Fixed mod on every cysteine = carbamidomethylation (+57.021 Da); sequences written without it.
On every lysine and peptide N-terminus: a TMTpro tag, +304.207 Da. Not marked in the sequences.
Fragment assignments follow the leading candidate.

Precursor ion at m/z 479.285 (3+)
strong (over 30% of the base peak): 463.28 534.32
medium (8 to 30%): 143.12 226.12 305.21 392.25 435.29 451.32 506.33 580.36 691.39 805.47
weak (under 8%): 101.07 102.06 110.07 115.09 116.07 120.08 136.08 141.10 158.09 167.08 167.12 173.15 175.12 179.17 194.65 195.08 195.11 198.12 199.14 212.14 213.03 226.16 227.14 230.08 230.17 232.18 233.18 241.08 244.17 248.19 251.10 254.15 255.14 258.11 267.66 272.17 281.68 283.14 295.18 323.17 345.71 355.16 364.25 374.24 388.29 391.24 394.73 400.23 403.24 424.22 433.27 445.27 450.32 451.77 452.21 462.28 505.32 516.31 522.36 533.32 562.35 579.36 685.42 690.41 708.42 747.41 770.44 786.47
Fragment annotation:
101.07	immonium Q
102.06	immonium E
167.12	int PP-28
195.11	int PP
198.12	int PQ-28
226.12	int PQ
226.16	y_1^2
258.11	int QE
281.68	y_2-18^2
305.21	tag ion
323.17	int PPQ
345.71	y_3-18^2
355.16	int PQE
364.25	a_1
392.25	b_1
394.73	y_4-17^2
403.24	y_4^2
435.29	a_2
445.27	b_2-18
451.32	y_1
451.77	y_5^2
452.21	int PPQE
463.28	b_2
506.33	a_3
516.31	b_3-18
534.32	b_3
562.35	y_2-18
580.36	y_2
690.41	y_3-18
691.39	y_3-17
708.42	y_3
805.47	y_4
Candidate: SAAPPQEK [confident]
PTMs: only the fixed ones; Calculated monoisotopic mass: 1434.8328 Da; Explained intensity: 71%; Cleavages seen: 7 of 7; Neutral mass: 1434.833 Da

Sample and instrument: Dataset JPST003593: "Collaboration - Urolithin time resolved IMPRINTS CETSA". Taxonomy: Homo sapiens. The sample: strain: HEK293; material: cells; fraction: 8. Cleavage enzyme: trypsin. Recorded with HCD fragmentation (instrument: Q Exactive).